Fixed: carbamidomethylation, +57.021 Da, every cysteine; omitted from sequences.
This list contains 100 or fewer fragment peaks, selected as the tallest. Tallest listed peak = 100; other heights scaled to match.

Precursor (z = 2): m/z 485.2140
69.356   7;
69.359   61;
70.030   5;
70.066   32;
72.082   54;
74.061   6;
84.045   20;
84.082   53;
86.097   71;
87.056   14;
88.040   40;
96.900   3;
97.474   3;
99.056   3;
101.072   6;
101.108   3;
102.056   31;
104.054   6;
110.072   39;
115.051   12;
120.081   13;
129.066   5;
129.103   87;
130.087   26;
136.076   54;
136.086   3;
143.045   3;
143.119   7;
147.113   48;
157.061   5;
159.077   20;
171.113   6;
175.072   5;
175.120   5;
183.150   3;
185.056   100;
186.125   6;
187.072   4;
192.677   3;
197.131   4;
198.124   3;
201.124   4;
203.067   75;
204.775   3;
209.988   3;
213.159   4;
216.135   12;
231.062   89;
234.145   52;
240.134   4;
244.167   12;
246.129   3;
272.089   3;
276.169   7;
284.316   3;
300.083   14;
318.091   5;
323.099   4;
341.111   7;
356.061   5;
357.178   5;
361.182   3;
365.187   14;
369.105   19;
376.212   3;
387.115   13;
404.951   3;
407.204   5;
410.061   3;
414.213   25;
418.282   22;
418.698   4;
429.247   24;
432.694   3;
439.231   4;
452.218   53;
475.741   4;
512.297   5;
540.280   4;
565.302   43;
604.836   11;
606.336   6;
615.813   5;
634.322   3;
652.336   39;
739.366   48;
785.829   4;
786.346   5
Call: DDSSLSMSK (prob. 0.99)
Modified residues: none; Calculated monoisotopic mass: 968.4121 Da; Precursor mass error: +1.4 ppm; From protein: Oxysterol-binding protein-related protein 8 (Osbpl8, B9EJ86); Location: 86-94
Matched peaks: 231.062 b2, 129.103 y1-H2O, 203.067 a2, 86.097 imm L/I, 84.082 imm K-NH3, 452.218 y4, 234.145 y2, 739.366 y7, 147.113 y1, 565.302 y5, 88.040 a1, 652.336 y6, 130.087 y1-NH3, 300.083 b3-H2O, 365.187 y3, 387.115 b4-H2O, 216.135 y2-H2O, 104.054 imm M, 175.072 int(SS), 318.091 b3, 157.061 int(SS-H2O), 201.124 int(SL), 418.698 y8-H2O^2, 634.322 y6-H2O, 361.182 y7-H2O^2, 101.108 imm K

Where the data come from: The sample under study is from Mus musculus. Sample details: material: primary hepatocytes; genotype: liver-specific Cluh knockout. Enzyme: trypsin. Measured on Q Exactive (HCD).